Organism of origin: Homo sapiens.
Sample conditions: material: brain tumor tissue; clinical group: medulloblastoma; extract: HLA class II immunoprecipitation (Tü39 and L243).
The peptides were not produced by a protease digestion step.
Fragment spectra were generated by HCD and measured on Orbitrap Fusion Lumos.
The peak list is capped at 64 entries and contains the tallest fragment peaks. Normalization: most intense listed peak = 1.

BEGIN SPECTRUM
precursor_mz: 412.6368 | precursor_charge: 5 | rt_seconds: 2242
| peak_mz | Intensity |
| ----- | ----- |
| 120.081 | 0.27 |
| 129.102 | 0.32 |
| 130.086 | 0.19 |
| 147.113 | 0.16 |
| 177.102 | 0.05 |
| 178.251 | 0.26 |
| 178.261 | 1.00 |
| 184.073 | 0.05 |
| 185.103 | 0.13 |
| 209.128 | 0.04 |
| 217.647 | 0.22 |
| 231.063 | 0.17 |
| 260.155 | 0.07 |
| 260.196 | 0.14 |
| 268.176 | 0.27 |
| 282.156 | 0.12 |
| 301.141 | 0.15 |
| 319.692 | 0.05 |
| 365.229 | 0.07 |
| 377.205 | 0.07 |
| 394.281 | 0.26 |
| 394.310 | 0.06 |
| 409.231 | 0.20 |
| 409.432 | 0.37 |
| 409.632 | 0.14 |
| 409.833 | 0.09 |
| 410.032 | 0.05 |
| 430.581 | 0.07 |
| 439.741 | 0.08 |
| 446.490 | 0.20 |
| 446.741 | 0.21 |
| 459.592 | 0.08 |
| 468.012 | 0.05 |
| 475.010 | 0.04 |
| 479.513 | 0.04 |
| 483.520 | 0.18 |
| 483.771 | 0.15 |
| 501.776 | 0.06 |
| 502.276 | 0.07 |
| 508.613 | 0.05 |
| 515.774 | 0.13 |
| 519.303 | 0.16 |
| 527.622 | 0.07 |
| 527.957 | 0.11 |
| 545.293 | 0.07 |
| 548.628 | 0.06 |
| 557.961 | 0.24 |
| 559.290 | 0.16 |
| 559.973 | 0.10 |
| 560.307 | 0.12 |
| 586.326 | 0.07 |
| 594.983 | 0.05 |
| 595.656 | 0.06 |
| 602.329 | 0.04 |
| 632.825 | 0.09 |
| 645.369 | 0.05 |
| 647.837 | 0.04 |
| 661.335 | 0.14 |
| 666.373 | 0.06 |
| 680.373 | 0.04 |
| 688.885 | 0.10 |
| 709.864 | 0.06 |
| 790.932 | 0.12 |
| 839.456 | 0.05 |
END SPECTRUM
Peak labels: 147.113 y_1 +K | 260.196 y_2 +I | 645.369 y_11++ | 430.581 y_11+++ | 688.885 y_12++ +S | 459.592 y_12+++ | 508.613 y_13+++ +F | 790.932 y_14++ +G | 527.622 y_14+++ | 839.456 y_15++ +P | 559.973 y_15+++ | 129.102 y_1-H2O | 130.086 y_1-NH3 | 680.373 y_12-NH3++ | 268.176 b_2-NH3 | 365.229 b_3-NH3 | 519.303 b_5-NH3 | 260.155 b_5-NH3++ | 666.373 b_6-NH3 | 377.205 b_7-NH3++ | 409.231 precursor-NH3^5 | 120.081 immonium F | 409.432 precursor-NH3^5 13C | 409.632 precursor-NH3^5 13C2 | 409.833 precursor-NH3^5 13C3 | 527.957 y_14+++ 13C | 560.307 y_15+++ 13C
Best candidate: KRPPGFSPFRSSRIGEIK
Match probability: 0.90
PTMs: none
Chemical formula: C93H151N29O24
Calculated monoisotopic mass: 2058.1487 Da
Share of listed intensity explained: 42%
Backbone bonds with an ion: 7 of 17
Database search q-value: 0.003
Protein: Kininogen-1 (KNG1, P01042)
Residues: 380-397
Order taken from the database: K1-P3, P8-E16